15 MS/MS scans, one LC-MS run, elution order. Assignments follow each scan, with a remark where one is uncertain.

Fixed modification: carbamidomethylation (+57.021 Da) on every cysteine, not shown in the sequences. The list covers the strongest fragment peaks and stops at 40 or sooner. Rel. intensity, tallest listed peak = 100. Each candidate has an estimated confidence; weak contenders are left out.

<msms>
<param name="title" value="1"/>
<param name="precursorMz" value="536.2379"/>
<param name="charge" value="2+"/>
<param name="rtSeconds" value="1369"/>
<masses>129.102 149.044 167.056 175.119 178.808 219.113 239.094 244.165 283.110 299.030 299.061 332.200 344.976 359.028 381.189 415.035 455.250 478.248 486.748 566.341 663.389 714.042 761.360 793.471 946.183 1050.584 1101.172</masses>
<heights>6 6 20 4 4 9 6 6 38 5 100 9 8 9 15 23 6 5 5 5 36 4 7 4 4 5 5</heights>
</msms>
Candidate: unidentified

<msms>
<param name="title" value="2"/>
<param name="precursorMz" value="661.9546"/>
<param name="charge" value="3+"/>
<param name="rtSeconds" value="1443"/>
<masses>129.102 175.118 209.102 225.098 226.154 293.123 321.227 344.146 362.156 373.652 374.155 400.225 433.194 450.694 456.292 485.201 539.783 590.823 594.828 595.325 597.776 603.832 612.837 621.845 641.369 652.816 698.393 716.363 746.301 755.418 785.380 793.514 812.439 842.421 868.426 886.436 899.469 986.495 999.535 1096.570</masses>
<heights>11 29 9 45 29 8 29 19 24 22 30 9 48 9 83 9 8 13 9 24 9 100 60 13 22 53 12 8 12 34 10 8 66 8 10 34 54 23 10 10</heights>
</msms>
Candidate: SHHAPM[+15.9949]S[+79.9663]PGSSGGGGQPLAR
Estimated confidence: firm, 99%
Assignments: y4 at 456.292, y9 at 812.439, y10 at 899.469, b4 at 433.194, b2 at 225.098, y8 at 755.418, y1 at 175.118, b3 at 362.156, y11 at 986.495, b7-H3PO4^2 at 373.652, y6 at 641.369, b3-H2O at 344.146, b7-H3PO4 at 746.301, y7 at 698.393, int. HA at 209.102, b9-H3PO4^2 at 450.694

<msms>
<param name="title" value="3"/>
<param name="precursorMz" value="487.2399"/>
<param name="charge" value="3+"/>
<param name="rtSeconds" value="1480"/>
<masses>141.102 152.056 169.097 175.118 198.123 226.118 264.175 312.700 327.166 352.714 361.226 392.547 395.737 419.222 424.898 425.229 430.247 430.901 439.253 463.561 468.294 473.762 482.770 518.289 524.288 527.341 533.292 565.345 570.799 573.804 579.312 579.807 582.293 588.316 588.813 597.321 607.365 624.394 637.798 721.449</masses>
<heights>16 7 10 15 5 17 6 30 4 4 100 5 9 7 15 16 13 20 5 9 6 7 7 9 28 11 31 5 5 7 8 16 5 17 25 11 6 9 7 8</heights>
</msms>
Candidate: APQTSSS[+79.9663]PPPVRR
Estimated confidence: good, 95%
Assignments: y6^2 at 361.226, y10-H3PO4^2 at 533.292, y5^2 at 312.700, int. PQ at 226.118, a2 at 141.102, y1 at 175.118, y4 at 527.341, y11-H3PO4^2 at 597.321, b2 at 169.097, y7-H3PO4^2 at 395.737, y12^3 at 463.561, y5 at 624.394, y6 at 721.449, y11-NH3^2 at 637.798, y9-H3PO4^2 at 482.770, y4^2 at 264.175, y5-NH3 at 607.365, int. PQ-CO at 198.123, y8-H3PO4^2 at 439.253, int. PQT at 327.166, y6-NH3^2 at 352.714

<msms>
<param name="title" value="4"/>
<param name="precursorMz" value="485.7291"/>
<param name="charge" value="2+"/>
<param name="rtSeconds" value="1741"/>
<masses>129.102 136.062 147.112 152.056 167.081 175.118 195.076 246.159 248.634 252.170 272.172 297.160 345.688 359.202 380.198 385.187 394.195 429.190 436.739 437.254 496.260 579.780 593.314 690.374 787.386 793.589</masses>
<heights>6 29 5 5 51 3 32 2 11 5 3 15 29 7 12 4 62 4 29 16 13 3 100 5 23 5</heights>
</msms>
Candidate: LS[+79.9663]PPHSPR
Estimated confidence: firm, 99%
Assignments: y5 at 593.314, y6^2 at 345.688, precursor-H3PO4^2 at 436.739, y5^2 at 297.160, y4 at 496.260, y7-H3PO4^2 at 380.198, y4^2 at 248.634, y3 at 359.202, y6 at 690.374, y7^2 at 429.190, y1 at 175.118, y2 at 272.172

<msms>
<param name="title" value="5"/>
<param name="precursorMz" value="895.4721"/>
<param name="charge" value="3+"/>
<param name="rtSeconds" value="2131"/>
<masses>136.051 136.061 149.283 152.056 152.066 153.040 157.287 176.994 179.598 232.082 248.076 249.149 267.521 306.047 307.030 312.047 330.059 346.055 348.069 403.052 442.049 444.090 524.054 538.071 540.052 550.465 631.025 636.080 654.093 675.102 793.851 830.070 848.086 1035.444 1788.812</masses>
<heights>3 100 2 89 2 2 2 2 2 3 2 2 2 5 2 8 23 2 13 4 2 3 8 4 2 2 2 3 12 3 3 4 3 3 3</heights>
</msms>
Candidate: none found

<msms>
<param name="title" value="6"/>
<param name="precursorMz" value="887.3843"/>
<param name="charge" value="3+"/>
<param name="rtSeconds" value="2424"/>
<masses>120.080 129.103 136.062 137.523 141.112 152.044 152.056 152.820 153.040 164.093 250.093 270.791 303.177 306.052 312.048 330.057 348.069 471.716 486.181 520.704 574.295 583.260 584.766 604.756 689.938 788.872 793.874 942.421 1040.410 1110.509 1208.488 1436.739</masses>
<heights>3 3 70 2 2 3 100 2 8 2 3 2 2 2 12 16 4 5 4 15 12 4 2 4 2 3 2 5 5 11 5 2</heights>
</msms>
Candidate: SKETSSPGTDDVFTPAPSDS[+79.9663]PSSQR
Estimated confidence: tentative, 45%
Alternative assignments: SKETSSPGTDDVFTPAPS[+79.9663]DSPSSQR (speculative, 15%)
Assignments (first sequence): y9^2 at 520.704, y5 at 574.295, y11-H3PO4 at 1110.509, y9-H3PO4 at 942.421, y9 at 1040.410, y11 at 1208.488, y9-H3PO4^2 at 471.716, y11^2 at 604.756, int. PGTDD at 486.181, immonium F at 120.080, y2 at 303.177

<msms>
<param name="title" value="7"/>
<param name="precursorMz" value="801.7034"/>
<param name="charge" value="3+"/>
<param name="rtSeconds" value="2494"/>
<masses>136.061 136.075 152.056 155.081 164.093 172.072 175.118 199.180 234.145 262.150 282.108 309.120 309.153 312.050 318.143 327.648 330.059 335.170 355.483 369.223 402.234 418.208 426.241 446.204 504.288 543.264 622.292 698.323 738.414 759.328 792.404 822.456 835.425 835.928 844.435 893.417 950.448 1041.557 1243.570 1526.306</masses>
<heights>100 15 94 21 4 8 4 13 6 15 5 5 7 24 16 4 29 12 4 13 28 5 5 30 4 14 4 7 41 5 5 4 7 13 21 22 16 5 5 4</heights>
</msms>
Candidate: no confident match

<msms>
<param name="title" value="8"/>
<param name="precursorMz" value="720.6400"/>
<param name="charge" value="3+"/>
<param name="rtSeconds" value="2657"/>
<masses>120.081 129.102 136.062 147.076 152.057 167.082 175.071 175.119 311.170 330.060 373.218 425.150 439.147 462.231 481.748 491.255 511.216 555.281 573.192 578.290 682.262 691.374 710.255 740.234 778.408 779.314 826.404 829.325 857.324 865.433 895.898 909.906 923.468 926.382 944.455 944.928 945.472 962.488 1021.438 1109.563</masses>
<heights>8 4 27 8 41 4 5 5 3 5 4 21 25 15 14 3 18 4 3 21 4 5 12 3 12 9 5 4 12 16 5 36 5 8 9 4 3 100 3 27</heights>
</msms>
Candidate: SSPS[+79.9663]TENMHFPSSISSQTR
Estimated confidence: tentative, 60%
Alternative assignments: SSPST[+79.9663]ENMHFPSSISSQTR (speculative, 35%)
Assignments (first sequence): y9 at 962.488, y10 at 1109.563, y5 at 578.290, y8 at 865.433, y9^2 at 481.748, y7 at 778.408, immonium F at 120.081, a2 at 147.076, y6 at 691.374, y16-H3PO4^2 at 895.898, b2 at 175.071, y1 at 175.119, y10^2 at 555.281, y4 at 491.255, int. PS[+79.9663]TENM at 740.234, y9-NH3 at 945.472

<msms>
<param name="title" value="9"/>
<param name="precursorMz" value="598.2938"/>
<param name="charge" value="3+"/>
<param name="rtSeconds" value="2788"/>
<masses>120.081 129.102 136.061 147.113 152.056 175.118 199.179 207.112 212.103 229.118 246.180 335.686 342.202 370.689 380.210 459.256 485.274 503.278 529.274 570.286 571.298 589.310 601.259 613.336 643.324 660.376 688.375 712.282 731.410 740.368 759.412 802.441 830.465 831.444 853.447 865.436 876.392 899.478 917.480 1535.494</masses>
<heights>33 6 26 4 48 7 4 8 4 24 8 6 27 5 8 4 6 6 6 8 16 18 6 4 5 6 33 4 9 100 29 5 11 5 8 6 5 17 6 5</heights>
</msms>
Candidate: SRPFTVAASFQSTS[+79.9663]VK
Estimated confidence: tentative, 60%
Alternative assignments: SRPFTVAASFQS[+79.9663]TSVK (speculative, 25%); SRPFTVAASFQST[+79.9663]SVK (speculative, 15%)
Assignments (first sequence): b6 at 688.375, immonium F at 120.081, b7 at 759.412, b5 at 589.310, b9-H2O at 899.478, b5-H2O at 571.298, y2 at 246.180, b7^2 at 380.210, y5-H3PO4 at 503.278, b9 at 917.480, y5 at 601.259, b6-H2O^2 at 335.686, y1-H2O at 129.102, y8-H3PO4 at 865.436, y7 at 876.392, y6-NH3 at 712.282, y1 at 147.113
Likely co-fragmented peptide: IDIIPNPQER/2 at m/z 597.83, with y1 at 175.118, b2 at 229.118, b3 at 342.202, y4 at 529.274, y6 at 740.368, y7 at 853.447

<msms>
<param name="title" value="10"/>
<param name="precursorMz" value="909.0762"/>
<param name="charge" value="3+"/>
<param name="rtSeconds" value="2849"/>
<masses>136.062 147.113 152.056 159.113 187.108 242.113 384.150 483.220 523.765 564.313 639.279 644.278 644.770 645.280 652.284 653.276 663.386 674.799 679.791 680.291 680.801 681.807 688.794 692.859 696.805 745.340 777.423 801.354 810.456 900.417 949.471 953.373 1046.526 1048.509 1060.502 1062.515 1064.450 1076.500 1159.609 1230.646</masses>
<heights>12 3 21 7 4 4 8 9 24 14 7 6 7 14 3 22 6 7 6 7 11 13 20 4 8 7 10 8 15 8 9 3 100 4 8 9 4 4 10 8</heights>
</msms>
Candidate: unknown

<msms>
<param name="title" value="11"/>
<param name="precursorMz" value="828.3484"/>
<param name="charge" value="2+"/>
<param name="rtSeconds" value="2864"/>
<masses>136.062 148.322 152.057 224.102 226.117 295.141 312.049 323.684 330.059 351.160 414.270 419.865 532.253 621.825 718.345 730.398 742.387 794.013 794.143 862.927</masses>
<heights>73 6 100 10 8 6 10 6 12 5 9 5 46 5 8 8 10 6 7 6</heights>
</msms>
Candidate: S[+79.9663]PGSLS[+79.9663]PQPLPQCK
Estimated confidence: tentative, 50%
Alternative assignments: S[+79.9663]PGS[+79.9663]LSPQPLPQCK (speculative, 5%)
Assignments (first sequence): y4 at 532.253, b3-H3PO4 at 224.102, y6 at 742.387

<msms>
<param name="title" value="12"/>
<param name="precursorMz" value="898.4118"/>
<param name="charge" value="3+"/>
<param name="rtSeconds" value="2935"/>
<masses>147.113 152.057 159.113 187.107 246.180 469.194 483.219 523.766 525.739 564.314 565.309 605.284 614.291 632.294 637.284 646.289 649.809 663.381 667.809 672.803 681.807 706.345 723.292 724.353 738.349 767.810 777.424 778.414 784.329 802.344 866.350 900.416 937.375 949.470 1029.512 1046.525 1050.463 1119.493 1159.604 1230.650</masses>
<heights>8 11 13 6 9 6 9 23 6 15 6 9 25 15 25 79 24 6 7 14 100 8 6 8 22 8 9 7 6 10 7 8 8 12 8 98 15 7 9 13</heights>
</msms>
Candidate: no confident match

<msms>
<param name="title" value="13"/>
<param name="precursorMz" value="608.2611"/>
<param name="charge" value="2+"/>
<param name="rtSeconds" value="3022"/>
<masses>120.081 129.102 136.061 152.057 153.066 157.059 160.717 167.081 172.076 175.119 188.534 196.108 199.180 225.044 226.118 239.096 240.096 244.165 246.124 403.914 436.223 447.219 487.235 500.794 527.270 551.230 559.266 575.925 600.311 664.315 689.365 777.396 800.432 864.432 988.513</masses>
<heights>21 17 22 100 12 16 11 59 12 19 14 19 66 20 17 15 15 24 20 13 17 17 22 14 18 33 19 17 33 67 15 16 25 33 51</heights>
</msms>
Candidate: SS[+79.9663]PSIICM[+15.9949]PK
Estimated confidence: fair, 70%
Alternative assignments: S[+79.9663]SPSIICM[+15.9949]PK (speculative, 30%)
Assignments (first sequence): y5 at 664.315, y4 at 551.230, y7 at 864.432, y7-CH4SO at 800.432, y2 at 244.165, y4-CH4SO at 487.235, precursor-H3PO4^2 at 559.266, y1-H2O at 129.102, b2-H3PO4 at 157.059, y6 at 777.396

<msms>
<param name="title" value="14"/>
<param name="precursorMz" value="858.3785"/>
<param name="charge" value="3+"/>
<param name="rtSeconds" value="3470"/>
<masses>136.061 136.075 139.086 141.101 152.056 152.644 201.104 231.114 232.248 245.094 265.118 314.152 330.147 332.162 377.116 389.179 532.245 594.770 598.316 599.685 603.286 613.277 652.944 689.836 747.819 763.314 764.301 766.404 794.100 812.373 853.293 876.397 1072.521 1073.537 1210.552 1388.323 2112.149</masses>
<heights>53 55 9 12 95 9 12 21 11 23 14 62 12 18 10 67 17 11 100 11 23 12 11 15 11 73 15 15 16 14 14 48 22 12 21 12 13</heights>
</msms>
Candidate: no peptide assigned

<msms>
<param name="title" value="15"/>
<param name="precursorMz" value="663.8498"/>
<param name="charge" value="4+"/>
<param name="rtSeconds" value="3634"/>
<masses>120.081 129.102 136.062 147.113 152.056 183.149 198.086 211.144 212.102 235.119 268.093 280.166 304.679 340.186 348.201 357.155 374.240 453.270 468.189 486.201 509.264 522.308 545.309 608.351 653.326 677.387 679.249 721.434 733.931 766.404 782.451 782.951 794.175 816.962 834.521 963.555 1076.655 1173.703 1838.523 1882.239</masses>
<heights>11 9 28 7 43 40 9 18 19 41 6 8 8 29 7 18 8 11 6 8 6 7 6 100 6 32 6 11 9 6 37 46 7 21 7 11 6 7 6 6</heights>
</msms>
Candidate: QGSFTIEKPS[+79.9663]PNIPIELIPHINK
Estimated confidence: fair, 70%
Alternative assignments: QGS[+79.9663]FTIEKPSPNIPIELIPHINK (speculative, 10%); QGSFT[+79.9663]IEKPSPNIPIELIPHINK (speculative, 10%)
Assignments (first sequence): y5 at 608.351, int. PIE at 340.186, int. IPIE at 453.270, y8 at 963.555, immonium F at 120.081, y6 at 721.434, y1-H2O at 129.102, y5^2 at 304.679, y3 at 374.240, int. IPH at 348.201, y10 at 1173.703, y7 at 834.521, y1 at 147.113, y9 at 1076.655

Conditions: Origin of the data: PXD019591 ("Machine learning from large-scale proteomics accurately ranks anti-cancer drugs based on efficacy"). The sample derives from Homo sapiens. The sample: material: cancer cell line. The proteins underwent trypsin digestion. For these measurements the instrument was Q Exactive Plus and fragmentation was done by HCD.